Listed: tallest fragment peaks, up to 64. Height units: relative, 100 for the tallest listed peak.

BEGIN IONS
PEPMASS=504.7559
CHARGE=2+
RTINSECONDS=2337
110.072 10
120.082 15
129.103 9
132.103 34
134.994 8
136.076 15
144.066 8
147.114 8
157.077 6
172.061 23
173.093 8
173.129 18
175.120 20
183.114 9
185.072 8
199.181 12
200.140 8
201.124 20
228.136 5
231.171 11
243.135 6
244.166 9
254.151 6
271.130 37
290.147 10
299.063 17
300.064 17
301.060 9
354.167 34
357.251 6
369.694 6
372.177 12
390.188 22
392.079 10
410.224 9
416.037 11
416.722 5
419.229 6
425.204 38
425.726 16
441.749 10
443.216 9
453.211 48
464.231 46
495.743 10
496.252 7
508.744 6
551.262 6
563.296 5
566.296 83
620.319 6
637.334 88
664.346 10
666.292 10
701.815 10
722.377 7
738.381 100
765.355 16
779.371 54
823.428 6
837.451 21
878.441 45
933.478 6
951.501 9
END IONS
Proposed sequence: [Acetyl]-EVTAIYDR
Reliability: almost certain, 99%
Alternative assignments: none
Chemical formula: C44H69N11O16 | Theoretical neutral mass: 1007.4924 Da | Error: +4.8 ppm | Intensity explained: 54% | Bond coverage: 7 of 7 | Protein's organism: Homo sapiens | Order not fixed by the main ion series: none
Fragment ions:
* 738.381 = y6
* 637.334 = y5
* 566.296 = y4
* 453.211 = y3
* 425.204 = b4-H2O
* 271.130 = b2
* 354.167 = b3-H2O
* 172.061 = b1
* 837.451 = y7
* 175.120 = y1
* 201.124 = internal VT
* 173.129 = internal VT-CO
* 136.076 = imm. Y
* 372.177 = b3
* 290.147 = y2
* 410.224 = y7-H2O++
* 183.114 = internal VT-H2O
* 443.216 = b4
* 173.093 = internal TA
* 144.066 = a1
* 369.694 = y6++
* 243.135 = a2
* 419.229 = y7++

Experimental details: The sample under study is from Homo sapiens. Proteins were cut into peptides with trypsin. Ions fragmented via HCD.